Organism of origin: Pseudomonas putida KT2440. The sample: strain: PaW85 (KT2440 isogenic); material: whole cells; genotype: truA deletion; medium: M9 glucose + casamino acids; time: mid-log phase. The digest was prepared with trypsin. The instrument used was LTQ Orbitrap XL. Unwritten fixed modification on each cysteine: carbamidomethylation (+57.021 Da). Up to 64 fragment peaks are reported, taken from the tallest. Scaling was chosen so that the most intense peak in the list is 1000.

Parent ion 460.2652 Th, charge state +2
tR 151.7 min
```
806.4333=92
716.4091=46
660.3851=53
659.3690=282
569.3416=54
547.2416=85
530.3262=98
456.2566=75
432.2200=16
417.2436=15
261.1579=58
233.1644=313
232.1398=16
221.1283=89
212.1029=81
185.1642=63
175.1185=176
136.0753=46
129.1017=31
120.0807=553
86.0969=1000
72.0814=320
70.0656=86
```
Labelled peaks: 175.1185 y_1, 417.2436 y_3, 530.3262 y_4, 659.3690 y_5, 806.4333 y_6, 261.1579 b_2, 233.1644 a_2, 86.0969 immonium L/I, 120.0807 immonium F
ID: LFELIER, fair, 70%; or LFELLER, speculative, 25%
The I/L forms fit the peaks equally well.
Precursor neutral mass: 918.516 Da
Likely interfering peptide: ARIDIFLDAEGR (3+, m/z 459.25): 232.1398 y_2, 432.2200 y_4, 456.2566 b_4, 547.2416 y_5, 569.3416 b_5, 716.4091 b_6